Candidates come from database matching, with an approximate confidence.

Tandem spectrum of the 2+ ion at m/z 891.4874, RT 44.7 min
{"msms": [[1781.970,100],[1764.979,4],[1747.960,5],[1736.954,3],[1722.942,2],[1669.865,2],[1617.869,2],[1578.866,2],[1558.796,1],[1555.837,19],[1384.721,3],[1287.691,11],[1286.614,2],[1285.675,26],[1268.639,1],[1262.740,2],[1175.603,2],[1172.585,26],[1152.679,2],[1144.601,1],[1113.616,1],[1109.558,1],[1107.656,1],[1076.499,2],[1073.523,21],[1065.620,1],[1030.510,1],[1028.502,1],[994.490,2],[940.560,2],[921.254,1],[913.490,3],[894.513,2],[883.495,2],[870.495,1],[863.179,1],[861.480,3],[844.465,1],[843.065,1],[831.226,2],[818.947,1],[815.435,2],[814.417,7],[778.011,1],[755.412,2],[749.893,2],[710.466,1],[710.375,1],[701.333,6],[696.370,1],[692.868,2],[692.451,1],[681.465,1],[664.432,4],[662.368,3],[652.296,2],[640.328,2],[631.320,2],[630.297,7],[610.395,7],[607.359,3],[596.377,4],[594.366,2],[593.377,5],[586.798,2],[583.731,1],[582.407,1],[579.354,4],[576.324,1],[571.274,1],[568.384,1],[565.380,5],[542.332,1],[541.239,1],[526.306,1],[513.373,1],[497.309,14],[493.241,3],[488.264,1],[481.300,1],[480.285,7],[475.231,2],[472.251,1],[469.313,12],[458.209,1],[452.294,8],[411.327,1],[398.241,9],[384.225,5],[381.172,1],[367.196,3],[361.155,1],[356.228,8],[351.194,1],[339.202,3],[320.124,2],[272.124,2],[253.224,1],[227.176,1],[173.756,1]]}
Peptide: IIQAAINSDGGQPEIKK - 60% / something unlisted - 40%
Measured neutral mass: 1780.960 Da
Ions assigned: 227.18 [b2], 384.23 [internal IQAA], 469.31 [a5], 480.29 [b5-NH3], 497.31 [b5], 586.80 [y11(2+)], 593.38 [b6-NH3], 596.38 [y5-H2O], 610.40 [b6], 1172.59 [y11], 1268.64 [y12-NH3], 1285.68 [y12], 1555.84 [y15], 1617.87 [b16-H2O], 1781.97 [parent]

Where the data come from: The biological material was derived from Homo sapiens. Digestion of the proteins employed trypsin. Spectra from maXis.